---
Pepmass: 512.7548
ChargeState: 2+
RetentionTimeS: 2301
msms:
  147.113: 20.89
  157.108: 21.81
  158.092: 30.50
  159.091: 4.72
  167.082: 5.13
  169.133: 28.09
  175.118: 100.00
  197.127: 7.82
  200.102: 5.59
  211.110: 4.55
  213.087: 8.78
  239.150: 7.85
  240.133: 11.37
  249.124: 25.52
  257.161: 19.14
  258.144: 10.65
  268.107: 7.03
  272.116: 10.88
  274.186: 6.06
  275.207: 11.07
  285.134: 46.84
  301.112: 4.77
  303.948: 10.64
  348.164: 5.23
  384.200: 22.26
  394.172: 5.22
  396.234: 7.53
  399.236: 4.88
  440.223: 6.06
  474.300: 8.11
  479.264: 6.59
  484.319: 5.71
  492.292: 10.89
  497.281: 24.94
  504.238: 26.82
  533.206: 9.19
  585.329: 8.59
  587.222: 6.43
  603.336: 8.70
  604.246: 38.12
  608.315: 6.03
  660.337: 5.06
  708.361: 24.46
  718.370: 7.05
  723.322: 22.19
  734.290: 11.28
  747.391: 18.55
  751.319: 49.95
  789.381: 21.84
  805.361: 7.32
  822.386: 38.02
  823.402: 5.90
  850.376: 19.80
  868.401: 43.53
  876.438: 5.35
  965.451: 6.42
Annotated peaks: [(157.11, "y1-H2O"), (158.09, "y1-NH3"), (175.12, "y1"), (257.16, "y2-NH3"), (274.19, "y2"), (492.29, "y4"), (504.24, "prec-NH3(2+)"), (533.21, "b4"), (587.22, "b5-NH3"), (603.34, "y5-H2O"), (604.25, "b5"), (708.36, "y6"), (723.32, "a6"), (734.29, "b6-NH3"), (751.32, "b6"), (822.39, "a7"), (850.38, "b7"), (868.40, "y7")]
What it could be:
#1 RC[+57.0215]SEAFVR (almost certain)
Calculated mass: 1023.4920 Da
Precursor error: +3.0 ppm
Share of listed intensity explained: 54%
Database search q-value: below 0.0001
Protein: Carnitine O-palmitoyltransferase 2, mitochondrial (CPT2, P23786)
Protein positions: 511-518
Protein's organism: Homo sapiens

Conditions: organism=Homo sapiens. Sample details: material: primary meningeal cells; extract: tryptic digest, total proteome. The digestion used trypsin. MS/MS acquired on Q Exactive HF.